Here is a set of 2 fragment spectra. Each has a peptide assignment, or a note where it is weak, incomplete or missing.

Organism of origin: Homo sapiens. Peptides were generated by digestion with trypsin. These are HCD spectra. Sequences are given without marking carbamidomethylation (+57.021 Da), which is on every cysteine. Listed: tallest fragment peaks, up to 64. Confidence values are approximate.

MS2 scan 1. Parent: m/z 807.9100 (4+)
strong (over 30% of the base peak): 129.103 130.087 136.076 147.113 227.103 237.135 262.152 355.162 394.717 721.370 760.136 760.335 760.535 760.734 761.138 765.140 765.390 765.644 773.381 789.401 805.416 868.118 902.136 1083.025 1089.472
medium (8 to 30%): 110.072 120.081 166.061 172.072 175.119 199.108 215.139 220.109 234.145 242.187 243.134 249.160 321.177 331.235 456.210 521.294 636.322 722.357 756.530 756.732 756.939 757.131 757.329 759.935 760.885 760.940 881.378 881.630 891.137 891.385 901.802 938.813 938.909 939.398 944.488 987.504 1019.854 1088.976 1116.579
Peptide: GNPEQTPVLKPEEEAPAPEVGASKPEGIDSR 90%
PTMs: none; Calculated mass: 3227.5946 Da; Precursor mass error: +5.0 ppm; Explained intensity: 37%; Species: Homo sapiens
Identified fragments: 175.119 = y1, 262.152 = y2, 773.381 = y7, 721.370 = y14(2+), 805.416 = y16(2+), 1083.025 = y21(2+), 722.357 = y21(3+), 868.118 = y25(3+), 901.802 = y26(3+), 944.488 = y27(3+), 987.504 = y28(3+), 1019.854 = y29(3+), 765.140 = y29(4+), 172.072 = b2, 355.162 = internal PEQ, 456.210 = internal PEQT, 765.390 = y29(4+) M+1, 765.644 = y29(4+) M+2, 902.136 = y26(3+) M+1

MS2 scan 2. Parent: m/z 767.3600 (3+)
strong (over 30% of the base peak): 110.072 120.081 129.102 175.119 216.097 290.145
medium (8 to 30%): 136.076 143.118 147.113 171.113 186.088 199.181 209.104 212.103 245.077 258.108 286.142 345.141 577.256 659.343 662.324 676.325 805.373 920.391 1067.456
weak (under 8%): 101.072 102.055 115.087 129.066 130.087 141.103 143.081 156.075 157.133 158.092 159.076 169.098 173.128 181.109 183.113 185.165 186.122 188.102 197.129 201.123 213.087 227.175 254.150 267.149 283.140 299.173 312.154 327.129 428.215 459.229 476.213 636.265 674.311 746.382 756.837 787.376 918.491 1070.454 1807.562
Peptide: NTEISFILGQEFDEVTADDR isolated at M+1 70%; alternatively NTEISFILGQ[Deamidated]EFDEVTADDR 20%
Deamidation and a 13C precursor both add about 1 Da.
Species: Homo sapiens
Identified fragments (best match): 175.119 = y1, 290.145 = y2, 476.213 = y4, 577.256 = y5, 676.325 = y6, 805.373 = y7, 920.391 = y8, 1067.456 = y9, 216.097 = b2, 345.141 = b3, 918.491 = b8, 158.092 = y1-NH3, 327.129 = b3-H2O, 674.311 = b6-H2O, 188.102 = a2, 143.118 = internal LG-CO, 171.113 = internal LG, 173.128 = internal IS-CO, 183.113 = internal IS-H2O, 186.088 = internal GQ, 199.181 = internal IL-CO, 201.123 = internal IS, 227.175 = internal IL, 245.077 = internal DE, 258.108 = internal QE, 299.173 = internal LGQ, 428.215 = internal LGQE, 101.072 = imm. Q, 102.055 = imm. E, 120.081 = imm. F